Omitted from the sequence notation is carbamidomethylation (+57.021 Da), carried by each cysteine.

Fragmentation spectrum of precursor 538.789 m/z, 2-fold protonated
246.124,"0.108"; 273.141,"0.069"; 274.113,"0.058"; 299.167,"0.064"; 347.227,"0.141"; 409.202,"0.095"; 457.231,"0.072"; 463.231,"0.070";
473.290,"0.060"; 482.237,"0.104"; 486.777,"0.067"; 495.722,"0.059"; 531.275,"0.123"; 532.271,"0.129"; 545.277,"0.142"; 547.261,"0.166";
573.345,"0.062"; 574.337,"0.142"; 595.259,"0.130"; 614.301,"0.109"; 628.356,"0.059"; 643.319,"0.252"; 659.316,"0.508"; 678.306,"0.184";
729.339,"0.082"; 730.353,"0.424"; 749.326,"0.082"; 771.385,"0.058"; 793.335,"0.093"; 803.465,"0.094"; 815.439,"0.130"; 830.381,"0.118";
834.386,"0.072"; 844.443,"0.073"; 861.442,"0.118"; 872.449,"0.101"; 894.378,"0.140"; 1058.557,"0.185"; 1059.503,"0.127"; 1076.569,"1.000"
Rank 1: no reliable match
Neutral mass: 1075.563 Da

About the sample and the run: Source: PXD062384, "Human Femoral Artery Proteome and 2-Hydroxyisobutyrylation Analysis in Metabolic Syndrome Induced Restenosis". Sample: Homo sapiens. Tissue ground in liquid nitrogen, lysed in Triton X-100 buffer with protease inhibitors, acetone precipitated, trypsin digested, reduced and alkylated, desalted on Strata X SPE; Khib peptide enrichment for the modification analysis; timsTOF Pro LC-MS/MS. Proteins were cut into peptides with trypsin. Measured on timsTOF Pro. Where isotope peaks gave a fragment's charge, it was converted to its singly charged m/z.